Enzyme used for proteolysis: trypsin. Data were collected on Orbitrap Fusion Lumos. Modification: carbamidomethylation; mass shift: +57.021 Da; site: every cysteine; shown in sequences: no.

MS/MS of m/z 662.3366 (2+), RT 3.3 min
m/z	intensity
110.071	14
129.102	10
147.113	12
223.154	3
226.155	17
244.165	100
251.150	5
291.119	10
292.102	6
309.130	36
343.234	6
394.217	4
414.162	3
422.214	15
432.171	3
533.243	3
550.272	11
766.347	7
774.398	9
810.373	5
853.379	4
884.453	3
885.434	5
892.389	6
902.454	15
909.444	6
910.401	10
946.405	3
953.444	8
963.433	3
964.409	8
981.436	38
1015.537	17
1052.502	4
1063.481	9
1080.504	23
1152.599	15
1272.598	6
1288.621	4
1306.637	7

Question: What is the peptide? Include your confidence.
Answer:
- NGHLQSESGAVPK | near certain

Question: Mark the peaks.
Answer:
immonium H: 110.07
y(1)-H2O+: 129.10
y(1)+: 147.11
internal-HL-CO: 223.15
y(2)-H2O+: 226.16
y(2)+: 244.17
internal-HL: 251.15
b(3)-H2O+: 291.12
b(3)-NH3+: 292.10
b(3)+: 309.13
y(3)+: 343.23
a(4)+: 394.22
b(4)+: 422.21
internal-QSES: 432.17
b(5)-NH3+: 533.24
b(5)+: 550.27
b(7)+: 766.35
y(8)+: 774.40
b(8)+: 853.38
y(9)-H2O+: 884.45
y(9)-NH3+: 885.43
b(9)-H2O+: 892.39
y(9)+: 902.45
b(9)+: 910.40
a(10)+: 953.44
b(10)-H2O+: 963.43
b(10)-NH3+: 964.41
b(10)+: 981.44
y(10)+: 1015.54
b(11)-NH3+: 1063.48
b(11)+: 1080.50
y(11)+: 1152.60

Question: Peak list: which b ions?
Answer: b3, b4, b5, b7, b8, b9, b10 and b11.

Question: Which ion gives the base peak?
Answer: m/z: 244.165 | Ion: y(2)+ | Description: the last 2 residues (PK), charge 1+